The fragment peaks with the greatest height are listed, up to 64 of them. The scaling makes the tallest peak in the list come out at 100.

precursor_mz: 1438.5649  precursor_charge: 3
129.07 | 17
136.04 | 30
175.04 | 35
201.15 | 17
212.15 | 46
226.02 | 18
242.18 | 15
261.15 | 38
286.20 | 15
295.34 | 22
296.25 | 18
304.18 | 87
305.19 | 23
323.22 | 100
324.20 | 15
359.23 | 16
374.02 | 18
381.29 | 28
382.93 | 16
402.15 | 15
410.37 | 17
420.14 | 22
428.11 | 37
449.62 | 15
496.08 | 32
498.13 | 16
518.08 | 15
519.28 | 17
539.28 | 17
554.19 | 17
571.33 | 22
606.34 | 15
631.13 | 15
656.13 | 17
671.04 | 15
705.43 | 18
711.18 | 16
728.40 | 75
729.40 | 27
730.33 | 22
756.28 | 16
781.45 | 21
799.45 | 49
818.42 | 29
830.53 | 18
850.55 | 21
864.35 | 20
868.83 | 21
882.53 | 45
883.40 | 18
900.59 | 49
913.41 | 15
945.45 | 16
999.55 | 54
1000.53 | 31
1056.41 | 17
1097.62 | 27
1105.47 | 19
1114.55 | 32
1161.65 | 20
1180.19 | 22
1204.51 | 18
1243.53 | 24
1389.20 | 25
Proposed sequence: no peptide assigned
Measured neutral mass: 4312.673 Da

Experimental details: The analysed material came from Mus musculus. Data were collected on Orbitrap Fusion Lumos. The fragment scans are low resolution (about ±0.5 m/z).